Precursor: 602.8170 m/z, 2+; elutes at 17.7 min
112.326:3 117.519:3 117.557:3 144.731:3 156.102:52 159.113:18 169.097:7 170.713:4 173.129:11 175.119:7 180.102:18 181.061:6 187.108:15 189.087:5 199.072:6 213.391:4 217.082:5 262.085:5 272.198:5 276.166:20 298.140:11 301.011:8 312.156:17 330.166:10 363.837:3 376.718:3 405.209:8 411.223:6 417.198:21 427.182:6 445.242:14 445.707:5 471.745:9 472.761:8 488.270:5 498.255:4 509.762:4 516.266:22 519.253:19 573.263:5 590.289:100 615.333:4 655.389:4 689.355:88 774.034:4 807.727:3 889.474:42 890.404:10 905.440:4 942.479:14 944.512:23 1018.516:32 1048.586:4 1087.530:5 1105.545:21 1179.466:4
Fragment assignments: a2 (159.113) | b2-18 (169.097) | y1 (175.119) | b2 (187.108) | internal SE-28 (189.087) | internal SE-18 (199.072) | internal SE (217.082) | y2 (276.166) | b3-18 (298.140) | internal EK(+72.02)-18 (312.156) | internal EK(+72.02) (330.166) | y3 (405.209) | internal SEK(+72.02) (417.198) | y7^2+ (445.242) | a4 (488.270) | b4-18 (498.255) | y8^2+ (509.762) | b4 (516.266) | y4 (519.253) | y5-17 (573.263) | y5 (590.289) | b5 (615.333) | y6 (689.355) | y7 (889.474) | y8 (1018.516) | y9-18 (1087.530) | y9 (1105.545)
Interpretation: VSEK(+72.02)VANETR
Estimated confidence: strong
Also possible: n/a
Chemical formula: C49H85N15O20
Monoisotopic mass: 1203.6095 Da
Precursor mass error: +8.2 ppm
Explained intensity: 69%
Neutral mass: 1203.619 Da

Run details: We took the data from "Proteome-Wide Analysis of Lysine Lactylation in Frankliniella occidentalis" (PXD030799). The sample comes from Frankliniella sp. BIOUG14947-G11. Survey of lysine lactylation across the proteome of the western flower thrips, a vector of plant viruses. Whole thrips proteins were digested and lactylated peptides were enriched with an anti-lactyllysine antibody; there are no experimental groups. Experimental condition: material: whole insect; extract: anti-lactyllysine immunoaffinity enrichment. Proteins were proteolysed with trypsin. Tandem mass spectra were obtained on Q Exactive HF by means of HCD fragmentation.